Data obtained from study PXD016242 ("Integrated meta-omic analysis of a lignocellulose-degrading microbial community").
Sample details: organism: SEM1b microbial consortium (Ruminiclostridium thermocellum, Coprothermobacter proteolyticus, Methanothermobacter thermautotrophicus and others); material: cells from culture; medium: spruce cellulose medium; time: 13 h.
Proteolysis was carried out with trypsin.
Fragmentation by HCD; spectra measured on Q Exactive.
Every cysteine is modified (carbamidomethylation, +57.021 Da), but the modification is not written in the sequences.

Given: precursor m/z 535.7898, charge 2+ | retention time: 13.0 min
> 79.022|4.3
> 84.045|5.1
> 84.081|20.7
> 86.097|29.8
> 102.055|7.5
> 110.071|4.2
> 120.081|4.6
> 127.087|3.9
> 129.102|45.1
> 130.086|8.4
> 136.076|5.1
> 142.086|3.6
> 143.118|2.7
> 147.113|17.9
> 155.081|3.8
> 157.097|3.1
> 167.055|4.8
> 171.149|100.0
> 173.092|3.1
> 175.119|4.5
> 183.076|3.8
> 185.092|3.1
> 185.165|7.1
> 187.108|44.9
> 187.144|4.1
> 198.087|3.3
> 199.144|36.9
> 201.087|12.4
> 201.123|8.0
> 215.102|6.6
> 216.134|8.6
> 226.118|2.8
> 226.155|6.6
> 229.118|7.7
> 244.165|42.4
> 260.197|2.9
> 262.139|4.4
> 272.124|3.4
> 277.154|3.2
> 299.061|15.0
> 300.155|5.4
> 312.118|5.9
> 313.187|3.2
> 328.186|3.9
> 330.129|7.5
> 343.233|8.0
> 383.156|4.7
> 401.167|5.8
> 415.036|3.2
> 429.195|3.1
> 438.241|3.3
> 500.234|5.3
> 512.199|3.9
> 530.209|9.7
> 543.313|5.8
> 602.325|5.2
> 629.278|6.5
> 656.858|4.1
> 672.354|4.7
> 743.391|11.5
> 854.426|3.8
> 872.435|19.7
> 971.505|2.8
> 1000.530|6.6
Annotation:
- 171.149: a_2
- 129.102: y_1-18
- 244.165: y_2
- 199.144: b_2
- 84.081: imm K-17
- 872.435: y_8
- 147.113: y_1
- 201.087: internal-EA
- 743.391: y_7
- 130.086: y_1-17
- 343.233: y_3
- 201.123: internal-VE-28
- 229.118: internal-VE
- 102.055: imm E
- 330.129: internal-EAE
- 226.155: y_2-18
- 312.118: internal-EAE-18
- 401.167: internal-EAEA
- 543.313: y_5
- 300.155: internal-VEA
- 84.045: imm E-18
- 672.354: y_6
- 328.186: b_3
- 183.076: internal-EA-18
- 854.426: y_8-18
- 272.124: internal-AEA
- 429.195: internal-VEAE
- 173.092: internal-EA-28
- 971.505: y_9
Peptide call: VVEAEAEVPK, probability 99%
PTMs: none
Formula: C47H79N11O17
Error: -0.5 ppm
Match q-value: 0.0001
Taxon: Acetivibrio thermocellus
Precursor neutral mass: 1069.565 Da
Stretches of unproven order: A6-E7